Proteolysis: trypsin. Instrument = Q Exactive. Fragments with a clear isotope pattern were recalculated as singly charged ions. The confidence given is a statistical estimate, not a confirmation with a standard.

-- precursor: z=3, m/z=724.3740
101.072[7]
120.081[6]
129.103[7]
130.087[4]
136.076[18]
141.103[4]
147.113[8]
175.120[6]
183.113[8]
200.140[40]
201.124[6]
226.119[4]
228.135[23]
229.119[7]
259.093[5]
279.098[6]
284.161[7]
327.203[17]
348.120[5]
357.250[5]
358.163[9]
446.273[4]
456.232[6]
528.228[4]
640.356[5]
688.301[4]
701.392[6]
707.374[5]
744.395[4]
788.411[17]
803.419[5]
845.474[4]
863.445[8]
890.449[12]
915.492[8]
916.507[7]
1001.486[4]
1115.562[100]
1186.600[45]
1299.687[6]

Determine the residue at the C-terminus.
R, that is, arginine.

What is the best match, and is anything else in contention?
NLVEEVSTIAPQSYGHGTLR (99%)

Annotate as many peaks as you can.
101.072 Imm-Q, 136.076 Imm-Y, 175.120 y1, 200.140 a2, 201.124 int(VE-CO), 226.119 int(PQ), 228.135 b2, 229.119 int(VE), 259.093 int(EE), 327.203 b3, 358.163 int(VEE), 446.273 y4, 640.356 y6, 803.419 y7, 890.449 y8, 1001.486 y9-NH3, 1115.562 y10, 1186.600 y11, 1299.687 y12

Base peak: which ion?
m/z 1115.562 is assigned as y10, that is, the last 10 residues (PQSYGHGTLR), charge 1+.

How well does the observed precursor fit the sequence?
The deviation from the calculated m/z of 724.3746 is -0.8 ppm.